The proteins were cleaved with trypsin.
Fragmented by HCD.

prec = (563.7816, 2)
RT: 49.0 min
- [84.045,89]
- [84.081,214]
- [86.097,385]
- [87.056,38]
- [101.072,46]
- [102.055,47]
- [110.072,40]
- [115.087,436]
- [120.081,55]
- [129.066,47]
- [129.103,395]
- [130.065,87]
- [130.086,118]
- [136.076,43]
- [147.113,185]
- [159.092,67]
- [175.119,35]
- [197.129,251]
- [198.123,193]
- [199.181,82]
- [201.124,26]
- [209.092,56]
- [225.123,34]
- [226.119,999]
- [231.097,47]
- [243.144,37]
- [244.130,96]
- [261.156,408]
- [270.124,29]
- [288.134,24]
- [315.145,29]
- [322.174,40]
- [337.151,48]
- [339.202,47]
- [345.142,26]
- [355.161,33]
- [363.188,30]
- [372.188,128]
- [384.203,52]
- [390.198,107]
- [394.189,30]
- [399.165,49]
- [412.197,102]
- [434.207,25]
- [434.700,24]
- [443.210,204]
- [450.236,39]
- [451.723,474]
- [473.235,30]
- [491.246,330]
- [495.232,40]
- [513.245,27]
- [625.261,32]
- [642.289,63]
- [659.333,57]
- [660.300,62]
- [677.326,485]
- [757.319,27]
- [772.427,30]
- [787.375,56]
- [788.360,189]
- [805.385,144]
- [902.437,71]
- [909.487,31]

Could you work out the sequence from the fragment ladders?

The precursor has m/z 563.7816 and charge 2+, which gives a neutral mass of 1125.549 Da.

y series, read from the C-terminus, starting from water plus a proton (19.018):
y1 147.113: +128.095 = K
y2 261.156: +114.043 = N
y3 390.198: +129.042 = E
y4 491.246: +101.048 = T
y5 677.326: +186.080 = W
y6 805.385: +128.059 = Q
y7 902.437: +97.052 = P
Going from the last y ion to the whole peptide (MH+): 224.12 = a gap, not read here

For the b series, read from the N-terminus and start from a proton (1.007):
b(n) 225.123: +224.116 = a gap, not read here
b(n) 322.174: +97.051 = P
b(n) 450.236: +128.062 = Q

These steps get as far as <224.116>PQWTENK, leaving the gaps open.

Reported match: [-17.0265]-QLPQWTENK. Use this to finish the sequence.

The gap of 224.116 is [-17.0265]-QL, calculated 224.116.
The peptide's calculated mass is 1125.545 Da.

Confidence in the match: near certain
Peaks accounted for: y1+ +K = 147.113, y2+ +N = 261.156, y3+ +E = 390.198, y4+ +T = 491.246, y5+ +W = 677.326, y6+ +Q = 805.385, y7+ +P = 902.437, y7++ = 451.723, b2+ +[-17.0265]-QL = 225.123, b3+ +P = 322.174, b4+ +Q = 450.236, y1-H2O+ = 129.103, y1-NH3+ = 130.086, y2-H2O+ = 243.144, y2-NH3+ = 244.130, y3-H2O+ = 372.188, y4-H2O+ = 473.235, y5-NH3+ = 660.300, y6-H2O+ = 787.375, y6-NH3+ = 788.360, y6-H2O++ = 394.189, y7-NH3++ = 443.210, a1+ = 84.045, a2+ = 197.129, int PQ-CO = 198.123, int PQ = 226.119, int TE = 231.097, int WT-H2O = 270.124, int WT = 288.134, int QW = 315.145, int LPQ = 339.202, int TEN = 345.142, int PQW = 412.197, int PQWT = 513.245, int PQWTE = 642.289, K-NH3 immonium = 84.081, L/I immonium = 86.097, N immonium = 87.056, Q immonium = 101.072, E immonium = 102.055, W immonium = 159.092